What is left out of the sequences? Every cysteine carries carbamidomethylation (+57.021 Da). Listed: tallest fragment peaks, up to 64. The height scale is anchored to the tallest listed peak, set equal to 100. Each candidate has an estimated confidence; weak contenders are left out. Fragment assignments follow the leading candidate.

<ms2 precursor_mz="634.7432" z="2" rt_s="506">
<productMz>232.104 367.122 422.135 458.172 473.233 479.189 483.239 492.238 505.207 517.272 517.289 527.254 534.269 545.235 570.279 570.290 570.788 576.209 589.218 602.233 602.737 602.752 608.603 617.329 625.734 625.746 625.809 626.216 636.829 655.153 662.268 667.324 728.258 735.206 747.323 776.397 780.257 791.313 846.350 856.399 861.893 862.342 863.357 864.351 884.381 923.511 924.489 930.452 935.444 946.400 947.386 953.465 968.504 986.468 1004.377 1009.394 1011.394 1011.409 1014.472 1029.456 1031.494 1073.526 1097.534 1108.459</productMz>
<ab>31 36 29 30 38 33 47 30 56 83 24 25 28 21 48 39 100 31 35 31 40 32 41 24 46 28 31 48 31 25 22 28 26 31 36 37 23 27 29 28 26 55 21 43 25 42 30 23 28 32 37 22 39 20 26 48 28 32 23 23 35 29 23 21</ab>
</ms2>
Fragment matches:
458.172	b4-CH4SO
505.207	y8++
517.272	y4
602.752	prec-CH4SO++
625.746	prec-H2O++
747.323	y6
862.342	y7
1009.394	y8
1108.459	y9
Peptide: CVM(+15.99)DDDNEVR [99%]
Monoisotopic mass: 1267.4809 Da
Mass error: -7.1 ppm
Explained intensity: 18%
Backbone bonds with an ion: 5 of 9
From protein: Coatomer subunit gamma-1 (COPG1, Q9Y678)
Species: Homo sapiens

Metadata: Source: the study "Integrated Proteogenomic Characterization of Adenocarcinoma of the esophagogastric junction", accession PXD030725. The sample was prepared from Homo sapiens. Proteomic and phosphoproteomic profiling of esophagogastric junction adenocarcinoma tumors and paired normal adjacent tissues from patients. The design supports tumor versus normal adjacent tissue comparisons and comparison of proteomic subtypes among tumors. The sample: material: esophagogastric junction tissue. Cleaved with trypsin. Measured on autoflex.